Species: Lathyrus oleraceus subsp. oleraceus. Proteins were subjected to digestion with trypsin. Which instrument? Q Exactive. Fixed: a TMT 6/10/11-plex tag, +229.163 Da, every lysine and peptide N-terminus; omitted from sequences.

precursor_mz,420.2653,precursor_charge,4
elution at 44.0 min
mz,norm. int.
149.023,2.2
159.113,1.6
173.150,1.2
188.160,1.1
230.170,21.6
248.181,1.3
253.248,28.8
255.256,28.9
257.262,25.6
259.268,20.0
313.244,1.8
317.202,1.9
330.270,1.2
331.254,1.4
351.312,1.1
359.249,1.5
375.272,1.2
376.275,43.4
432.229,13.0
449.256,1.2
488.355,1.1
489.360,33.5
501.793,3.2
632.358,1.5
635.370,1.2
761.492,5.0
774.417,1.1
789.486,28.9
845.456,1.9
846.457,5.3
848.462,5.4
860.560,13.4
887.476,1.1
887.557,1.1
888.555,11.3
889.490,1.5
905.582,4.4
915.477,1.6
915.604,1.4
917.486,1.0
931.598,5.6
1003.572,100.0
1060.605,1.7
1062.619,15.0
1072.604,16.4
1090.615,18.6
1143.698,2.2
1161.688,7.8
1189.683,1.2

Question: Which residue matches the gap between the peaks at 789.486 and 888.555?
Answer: The interval measures 99.069 and matches valine (V), residue mass 99.068.

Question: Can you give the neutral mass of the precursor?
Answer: By the relation M = (m/z − 1.00728) × 4, M is 1677.032 Da.

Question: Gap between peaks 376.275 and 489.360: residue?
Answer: The residue matching the gap of 113.085 is leucine or isoleucine (L/I), residue mass 113.084.

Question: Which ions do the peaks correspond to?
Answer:
ion	m/z
cleaved tag	230.170
b1+	317.202
y1-NH3+	359.249
y1+	376.275
b2+	432.229
y2+	489.360
a3+	761.492
b3+	789.486
a4+	860.560
b4+	888.555
a6+	1062.619
b6-H2O+	1072.604
b6+	1090.615
a7+	1161.688
b7+	1189.683

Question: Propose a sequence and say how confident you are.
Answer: SDKVDSVLK
Confidence in the match: secure, 99%

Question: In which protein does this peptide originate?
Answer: Uncharacterized GPI-anchored protein At5g19230-like domain-containing protein (KIW84_030485, A0A9D4XPV0, Pisum sativum), residues 27 to 35.

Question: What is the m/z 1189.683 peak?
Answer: That peak, m/z 1189.683, is b7+: the first 7 residues (SDKVDSV), charge 1+.

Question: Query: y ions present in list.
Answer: y1 and y2.